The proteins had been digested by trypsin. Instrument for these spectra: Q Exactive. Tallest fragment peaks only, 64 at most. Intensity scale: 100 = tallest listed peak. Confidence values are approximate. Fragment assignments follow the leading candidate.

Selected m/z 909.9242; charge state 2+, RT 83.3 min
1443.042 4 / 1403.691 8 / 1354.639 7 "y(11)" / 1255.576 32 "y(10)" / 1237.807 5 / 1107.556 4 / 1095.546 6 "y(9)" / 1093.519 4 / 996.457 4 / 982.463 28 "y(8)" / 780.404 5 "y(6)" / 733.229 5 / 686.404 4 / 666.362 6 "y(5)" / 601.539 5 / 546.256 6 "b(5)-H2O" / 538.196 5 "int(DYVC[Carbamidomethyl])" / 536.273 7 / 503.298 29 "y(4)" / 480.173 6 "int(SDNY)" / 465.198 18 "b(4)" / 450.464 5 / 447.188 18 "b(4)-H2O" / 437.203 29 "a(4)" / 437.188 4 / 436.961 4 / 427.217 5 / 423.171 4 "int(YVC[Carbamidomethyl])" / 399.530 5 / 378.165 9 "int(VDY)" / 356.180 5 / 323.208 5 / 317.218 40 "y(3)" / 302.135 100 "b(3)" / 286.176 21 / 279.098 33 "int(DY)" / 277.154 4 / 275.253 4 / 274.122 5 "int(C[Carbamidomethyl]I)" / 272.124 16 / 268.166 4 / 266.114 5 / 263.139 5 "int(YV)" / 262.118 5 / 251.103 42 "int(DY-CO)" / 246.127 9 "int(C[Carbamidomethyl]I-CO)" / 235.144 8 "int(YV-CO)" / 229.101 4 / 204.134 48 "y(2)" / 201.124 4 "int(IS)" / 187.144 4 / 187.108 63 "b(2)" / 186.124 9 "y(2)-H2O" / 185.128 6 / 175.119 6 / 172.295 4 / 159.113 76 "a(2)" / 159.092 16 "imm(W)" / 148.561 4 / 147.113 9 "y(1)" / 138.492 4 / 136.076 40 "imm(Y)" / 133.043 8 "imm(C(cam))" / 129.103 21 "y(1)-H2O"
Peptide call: SVDYVC[Carbamidomethyl]ISDNYWLGK [0.99]
Elemental formula: C82H119N19O26S
Calculated monoisotopic mass: 1817.8294 Da
Error: +2.4 ppm
Matched intensity: 81%
Observed mass: 1817.834 Da
Order taken from the database: S1-V2, S8-D9